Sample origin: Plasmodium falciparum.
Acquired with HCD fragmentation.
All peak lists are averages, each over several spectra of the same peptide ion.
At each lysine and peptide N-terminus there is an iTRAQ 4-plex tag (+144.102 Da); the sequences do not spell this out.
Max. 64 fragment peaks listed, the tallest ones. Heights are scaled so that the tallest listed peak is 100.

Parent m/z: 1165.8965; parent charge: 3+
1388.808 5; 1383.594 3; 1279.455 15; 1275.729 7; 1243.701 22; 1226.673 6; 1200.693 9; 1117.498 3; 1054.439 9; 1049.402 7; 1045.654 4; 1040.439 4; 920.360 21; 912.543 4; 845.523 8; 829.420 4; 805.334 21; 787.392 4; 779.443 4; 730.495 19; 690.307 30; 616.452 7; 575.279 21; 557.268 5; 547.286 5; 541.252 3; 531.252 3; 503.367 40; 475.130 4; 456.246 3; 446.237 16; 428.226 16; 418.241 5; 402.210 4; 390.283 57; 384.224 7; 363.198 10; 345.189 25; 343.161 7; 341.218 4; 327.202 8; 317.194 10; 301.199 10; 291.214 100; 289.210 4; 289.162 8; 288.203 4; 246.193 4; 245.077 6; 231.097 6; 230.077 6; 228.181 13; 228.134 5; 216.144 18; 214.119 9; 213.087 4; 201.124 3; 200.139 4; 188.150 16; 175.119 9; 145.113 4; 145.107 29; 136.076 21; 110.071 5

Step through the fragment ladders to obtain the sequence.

Precursor neutral mass is 3494.668 Da (m/z 1165.8965, charge state 3+).

The y-ion series, read from the C-terminus, with a start of 19.018 (water plus a proton):
y1 291.214: +272.196 = K(+144.10)
y2 390.283: +99.069 = V
y3 503.367: +113.084 = L/I
y4 616.452: +113.085 = L/I
y5 730.495: +114.043 = N
y6 845.523: +115.028 = D
y 1275.729: +430.206 = a stretch that the mass alone does not identify
y 1388.808: +113.079 = L/I
Mass difference, last y ion to MH+: 2106.87 = a stretch that the mass alone does not identify

We read the b series from the N-terminus, starting from a proton (1.007):
b1 216.144: +215.137 = A with the terminal +144.10
b2 345.189: +129.045 = E
b3 446.237: +101.048 = T
b4 575.279: +129.042 = E
b5 690.307: +115.028 = D
b6 805.334: +115.027 = D
b7 920.360: +115.026 = D
b8 1049.402: +129.042 = E
b10 1279.455: +230.053 = a mass that would fit D + D

The complement of y 1388.808 lies 828.42 from b 1279.455: a stretch that the mass alone does not identify

These steps get as far as AETEDDDE{230.053}{828.42}L{430.206}DNLLVK, leaving the gaps open. I and L are not distinguished.

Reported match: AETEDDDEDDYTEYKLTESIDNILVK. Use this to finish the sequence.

- DD: calculated 230.054, observed 230.053
- YTEYK[+144.1021]: calculated 828.414, observed 828.42
- TESI: calculated 430.206, observed 430.206
Its calculated mass is 3494.668 Da, and the precursor gives 3494.668.

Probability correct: 99%
Annotation: y1 at 291.214, y2 at 390.283, y3 at 503.367, y4 at 616.452, y5 at 730.495, y6 at 845.523, y10 at 1275.729, y11 at 1388.808, y13++ at 912.543, b1 at 216.144, b2 at 345.189, b3 at 446.237, b4 at 575.279, b5 at 690.307, b6 at 805.334, b7 at 920.360, b8 at 1049.402, b10 at 1279.455, b15++ at 1054.439, b21++ at 1383.594, b3-H2O at 428.226, b4-H2O at 557.268, a1 at 188.150, a2 at 317.194, a3 at 418.241, a4 at 547.286, internal-NI-CO at 200.139, internal-SI at 201.124, internal-ET-H2O at 213.087, internal-NI at 228.134, internal-DN at 230.077, internal-ET at 231.097, internal-ED at 245.077, internal-NIL at 341.218, internal-IDN at 343.161, internal-IDNI at 456.246, internal-EDDD at 475.130, Y immonium at 136.076, whole tag at 145.107